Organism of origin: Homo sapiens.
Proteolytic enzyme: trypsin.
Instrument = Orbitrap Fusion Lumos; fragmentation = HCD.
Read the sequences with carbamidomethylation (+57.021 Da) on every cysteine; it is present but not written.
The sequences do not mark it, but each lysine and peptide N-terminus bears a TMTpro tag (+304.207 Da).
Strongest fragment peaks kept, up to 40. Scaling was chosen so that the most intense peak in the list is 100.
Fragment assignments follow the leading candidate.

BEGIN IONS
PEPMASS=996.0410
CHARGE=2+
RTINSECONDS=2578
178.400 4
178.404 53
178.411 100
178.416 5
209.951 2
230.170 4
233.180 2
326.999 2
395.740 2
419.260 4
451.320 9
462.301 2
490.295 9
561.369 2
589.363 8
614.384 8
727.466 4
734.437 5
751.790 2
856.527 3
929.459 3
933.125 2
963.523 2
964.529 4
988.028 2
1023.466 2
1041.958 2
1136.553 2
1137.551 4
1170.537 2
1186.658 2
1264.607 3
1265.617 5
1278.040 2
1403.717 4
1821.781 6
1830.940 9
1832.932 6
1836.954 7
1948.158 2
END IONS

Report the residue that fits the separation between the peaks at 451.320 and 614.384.
Delta = 163.064; match: tyrosine (Y) (residue mass 163.063).

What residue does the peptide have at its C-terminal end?
K = lysine.

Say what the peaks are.
y1 +K (451.320), y2 +Y (614.384), y3 +L (727.466), b1 +N (419.260), b2 +A (490.295), b3 +V (589.363), b7 (1023.466), b8 +L (1136.553), b9 +Q (1264.607), a2 (462.301), a3 (561.369)

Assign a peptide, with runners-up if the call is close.
#1 NAVGCCGLQLYK 0.99

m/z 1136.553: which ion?
The ion observed at m/z 1136.553 is b8. It represents the first 8 residues (NAVGCCGL), charge 1+.

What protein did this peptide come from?
Diphthine methyl ester synthase (DPH5, Q9H2P9), residues 115 to 126.

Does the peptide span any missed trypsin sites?
Missed cleavages: none.

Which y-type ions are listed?
y1, y2 and y3.